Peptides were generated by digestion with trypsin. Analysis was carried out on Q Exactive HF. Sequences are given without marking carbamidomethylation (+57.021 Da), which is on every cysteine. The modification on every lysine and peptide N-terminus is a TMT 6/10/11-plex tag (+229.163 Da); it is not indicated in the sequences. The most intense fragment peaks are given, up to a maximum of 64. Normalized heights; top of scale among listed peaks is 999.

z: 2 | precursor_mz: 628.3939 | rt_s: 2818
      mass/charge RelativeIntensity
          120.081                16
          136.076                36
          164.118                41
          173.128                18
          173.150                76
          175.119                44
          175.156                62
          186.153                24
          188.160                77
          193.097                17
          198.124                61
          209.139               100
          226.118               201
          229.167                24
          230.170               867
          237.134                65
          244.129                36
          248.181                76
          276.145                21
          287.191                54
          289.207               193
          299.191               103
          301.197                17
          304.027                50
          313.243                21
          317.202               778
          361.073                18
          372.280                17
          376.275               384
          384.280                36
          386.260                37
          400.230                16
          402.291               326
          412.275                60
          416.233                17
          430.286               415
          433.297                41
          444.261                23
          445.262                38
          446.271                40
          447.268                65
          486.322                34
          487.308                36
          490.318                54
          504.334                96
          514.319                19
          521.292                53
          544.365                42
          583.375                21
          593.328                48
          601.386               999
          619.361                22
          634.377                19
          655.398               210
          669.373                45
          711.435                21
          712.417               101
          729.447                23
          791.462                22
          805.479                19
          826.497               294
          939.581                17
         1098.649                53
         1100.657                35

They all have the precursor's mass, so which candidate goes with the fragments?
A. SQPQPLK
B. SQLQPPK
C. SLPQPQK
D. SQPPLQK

SLPQPQK, choice C.

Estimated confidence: 0.99
Identified fragments: internal-PQ-CO 198.124; internal-PQ 226.118; intact tag 230.170; a1 289.207; b1 317.202; y1 376.275; a2 402.291; b2-H2O 412.275; b2 430.286; y2-H2O 486.322; y2-NH3 487.308; y2 504.334; y3-H2O 583.375; y3 601.386; b4 655.398; y4-H2O 711.435; y4-NH3 712.417; y4 729.447; y5 826.497; y6 939.581